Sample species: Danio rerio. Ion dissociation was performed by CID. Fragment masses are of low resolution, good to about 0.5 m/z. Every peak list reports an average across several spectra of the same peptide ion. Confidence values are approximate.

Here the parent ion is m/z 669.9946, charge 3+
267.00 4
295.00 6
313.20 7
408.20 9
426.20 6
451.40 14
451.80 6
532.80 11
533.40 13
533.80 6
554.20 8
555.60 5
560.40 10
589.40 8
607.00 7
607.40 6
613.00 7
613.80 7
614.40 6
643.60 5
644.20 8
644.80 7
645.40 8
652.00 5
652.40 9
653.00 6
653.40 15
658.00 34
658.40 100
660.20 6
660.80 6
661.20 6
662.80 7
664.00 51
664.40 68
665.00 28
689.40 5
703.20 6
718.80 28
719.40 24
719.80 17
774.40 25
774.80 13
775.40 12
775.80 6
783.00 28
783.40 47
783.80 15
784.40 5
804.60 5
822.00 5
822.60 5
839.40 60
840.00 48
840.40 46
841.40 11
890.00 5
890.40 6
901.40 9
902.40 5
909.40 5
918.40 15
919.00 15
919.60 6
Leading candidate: GDGTLQMQLYPDEGKIDK, 0.99
Modified residues: none | Chemical formula: C86H138N22O31S | Theoretical neutral mass: 2006.9619 Da | Matched intensity: 31% | Bonds covered: 12 of 17 | Residues the ladder does not order: G1-D2, G14-K18
Explained peaks:
313.20: b4-H2O
426.20: b5-H2O
451.40: y8++
532.80: y9++
560.40: y5
589.40: y10++
653.40: y11++
664.40: precursor-H2O+++
689.40: y6
703.20: b7
718.80: y12++
783.00: y13++
804.60: y7
839.40: y14++
890.00: y15++
901.40: y8
902.40: y8 13C
918.40: y16++